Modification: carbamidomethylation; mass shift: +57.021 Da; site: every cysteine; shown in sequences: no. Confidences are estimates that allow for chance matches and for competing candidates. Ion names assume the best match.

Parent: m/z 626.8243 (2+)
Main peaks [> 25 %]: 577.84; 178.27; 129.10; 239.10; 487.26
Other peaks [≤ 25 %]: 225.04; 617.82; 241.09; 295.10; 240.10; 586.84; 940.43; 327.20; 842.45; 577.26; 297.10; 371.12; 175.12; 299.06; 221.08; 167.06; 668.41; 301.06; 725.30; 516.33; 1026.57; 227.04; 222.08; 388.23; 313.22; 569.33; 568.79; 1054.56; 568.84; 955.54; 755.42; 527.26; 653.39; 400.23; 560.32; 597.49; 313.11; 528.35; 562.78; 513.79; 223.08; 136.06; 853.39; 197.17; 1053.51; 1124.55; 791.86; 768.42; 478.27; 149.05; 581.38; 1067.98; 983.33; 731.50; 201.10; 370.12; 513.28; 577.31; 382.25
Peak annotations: y_1 (175.12), y_4 (487.26), y_6 (725.30), y_7 (853.39), y_8 (940.43), y_9 (1053.51), y_9^2+ (527.26), y_10 (1124.55), y_10^2+ (562.78), b_3 (313.22), b_5 (528.35), y_7-H3PO4 (755.42), y_8-H3PO4 (842.45), y_9-H3PO4 (955.54), y_9-H3PO4^2+ (478.27), y_10-H3PO4 (1026.57), y_10-H3PO4^2+ (513.79), b_4-H2O (382.25), b_6-H2O (581.38), b_7-H3PO4 (668.41), precursor-H3PO4^2+ (577.84), precursor-H2O^2+ (617.82)
Ranked matches:
1. KALSKAS[Phospho]PNTR 99%
Molecular formula: C49H90N17O19P
Calculated monoisotopic mass: 1251.6337 Da
Mass error: +0.3 ppm
Intensity explained: 39%
Observed mass: 1251.634 Da
Residues whose order the peaks leave open: A6-S7, P8-T10

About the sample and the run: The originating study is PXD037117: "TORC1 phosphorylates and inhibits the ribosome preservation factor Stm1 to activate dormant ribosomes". The study covers Saccharomyces cerevisiae and Homo sapiens. Sample details: extract: phosphopeptides (Fe(III)-IMAC enrichment). The mass spectrometer used for acquisition was Orbitrap Fusion Lumos.